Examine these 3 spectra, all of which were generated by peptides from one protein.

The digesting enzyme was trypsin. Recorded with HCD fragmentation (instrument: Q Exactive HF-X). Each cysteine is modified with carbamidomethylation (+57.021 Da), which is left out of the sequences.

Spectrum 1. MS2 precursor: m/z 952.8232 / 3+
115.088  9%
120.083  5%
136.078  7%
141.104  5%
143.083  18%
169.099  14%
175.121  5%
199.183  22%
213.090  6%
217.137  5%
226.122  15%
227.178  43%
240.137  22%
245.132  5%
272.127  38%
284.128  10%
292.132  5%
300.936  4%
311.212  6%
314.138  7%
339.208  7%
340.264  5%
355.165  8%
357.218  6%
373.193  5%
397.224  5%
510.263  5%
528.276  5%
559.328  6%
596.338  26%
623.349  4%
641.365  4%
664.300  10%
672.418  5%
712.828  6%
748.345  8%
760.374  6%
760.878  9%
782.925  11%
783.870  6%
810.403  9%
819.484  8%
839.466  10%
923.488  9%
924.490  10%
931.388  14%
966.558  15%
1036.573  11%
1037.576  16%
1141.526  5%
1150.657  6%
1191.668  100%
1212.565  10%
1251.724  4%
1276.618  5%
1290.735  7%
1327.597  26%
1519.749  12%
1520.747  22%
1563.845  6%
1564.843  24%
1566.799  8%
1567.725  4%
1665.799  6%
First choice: FVWHMDDPLADPAAVPQFFLAEIAR
Confidence: confident, 99%
Fragment ions: {"imm(F)": 120.083, "y1": 175.121, "int. PAA": 240.137, "int. ADP": 284.128, "int. PAAV": 339.208, "int. ADPA": 355.165, "int. PQF": 373.193, "y5": 559.328, "y10^2+": 596.338, "b11^2+": 664.300, "y6": 672.418, "b12^2+": 712.828, "b13^2+": 748.345, "b14^2+": 783.870, "y7": 819.484, "b7": 931.388, "y8": 966.558, "b9": 1141.526, "y10": 1191.668, "b10": 1212.565, "y11": 1290.735, "b11": 1327.597, "b15": 1665.799}
Probable second peptide in the scan: IILPDTTILLNYMLNR, charge 2, m/z 952.05; its peaks: b2 227.178, b3 340.264, y6 810.403, y7 923.488, y8 1036.573, y13 1563.845

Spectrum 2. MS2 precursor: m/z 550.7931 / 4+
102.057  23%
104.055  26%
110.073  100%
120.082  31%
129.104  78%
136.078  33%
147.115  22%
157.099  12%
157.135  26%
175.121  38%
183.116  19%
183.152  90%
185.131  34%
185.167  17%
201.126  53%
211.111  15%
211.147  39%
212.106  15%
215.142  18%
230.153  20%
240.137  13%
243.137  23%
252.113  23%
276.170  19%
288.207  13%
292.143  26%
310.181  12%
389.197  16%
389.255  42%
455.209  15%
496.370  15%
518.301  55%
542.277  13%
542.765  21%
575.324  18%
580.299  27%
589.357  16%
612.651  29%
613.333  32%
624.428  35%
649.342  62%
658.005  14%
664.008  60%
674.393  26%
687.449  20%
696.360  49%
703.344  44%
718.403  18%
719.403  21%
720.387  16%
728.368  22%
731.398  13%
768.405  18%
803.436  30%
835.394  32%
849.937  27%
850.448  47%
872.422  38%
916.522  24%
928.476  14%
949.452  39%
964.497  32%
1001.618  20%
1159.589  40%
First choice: LPPGHYFTKPLNGEMEITR
Confidence: confident, 99%
Fragment ions: {"imm(E)": 102.057, "imm(M)": 104.055, "imm(H)": 110.073, "imm(F)": 120.082, "imm(Y)": 136.078, "y1": 175.121, "a2": 183.152, "b2": 211.147, "int. IT": 215.142, "int. TK": 230.153, "int. EI": 243.137, "y2": 276.170, "int. PGH": 292.143, "int. PPGH": 389.197, "y3": 389.255, "int. PGHY": 455.209, "y4": 518.301, "y10^2+": 580.299, "y15^3+": 612.651, "y5": 649.342, "y17^3+": 664.008, "y18^3+": 696.360, "y13^2+": 768.405, "y14^2+": 849.937, "y8": 949.452, "y10": 1159.589}

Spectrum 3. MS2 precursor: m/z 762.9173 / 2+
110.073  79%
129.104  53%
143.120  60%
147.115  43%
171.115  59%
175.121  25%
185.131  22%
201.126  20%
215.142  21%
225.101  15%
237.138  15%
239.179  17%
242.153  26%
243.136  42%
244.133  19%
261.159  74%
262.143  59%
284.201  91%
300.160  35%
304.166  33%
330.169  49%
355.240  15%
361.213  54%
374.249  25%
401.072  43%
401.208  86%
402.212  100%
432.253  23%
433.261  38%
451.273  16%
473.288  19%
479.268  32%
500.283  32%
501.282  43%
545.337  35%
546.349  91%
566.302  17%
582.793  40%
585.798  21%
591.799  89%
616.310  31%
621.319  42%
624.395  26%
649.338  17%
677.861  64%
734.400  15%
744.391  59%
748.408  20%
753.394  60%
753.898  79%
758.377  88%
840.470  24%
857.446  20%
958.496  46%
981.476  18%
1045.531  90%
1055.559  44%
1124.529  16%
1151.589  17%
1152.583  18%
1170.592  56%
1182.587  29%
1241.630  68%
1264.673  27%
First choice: GIIADSQTDHLINK
Confidence: confident, 99%
Fragment ions: {"imm(H)": 110.073, "y1-H2O": 129.104, "a2": 143.120, "y1": 147.115, "b2": 171.115, "y2-NH3": 244.133, "y2": 261.159, "b3": 284.201, "int. IAD": 300.160, "b4": 355.240, "y3": 374.249, "int. DHLI": 479.268, "y10^2+": 585.798, "y11^2+": 621.319, "y5": 624.395, "y12^2+": 677.861, "y13^2+": 734.400, "y7": 840.470, "y9": 1055.559, "b11": 1151.589, "y10-H2O": 1152.583, "y10": 1170.592, "y11": 1241.630, "b12": 1264.673}

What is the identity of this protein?
asparagine synthase (glutamine-hydrolyzing) (asnB, A0AAW9JPU1, Carnobacterium maltaromaticum).

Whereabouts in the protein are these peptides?
LPPGHYFTKPLNGEMEITR (204-222), FVWHMDDPLADPAAVPQFFLAEIAR (330-354), GIIADSQTDHLINK (566-579).

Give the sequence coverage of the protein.
58 out of 631 residues (9%).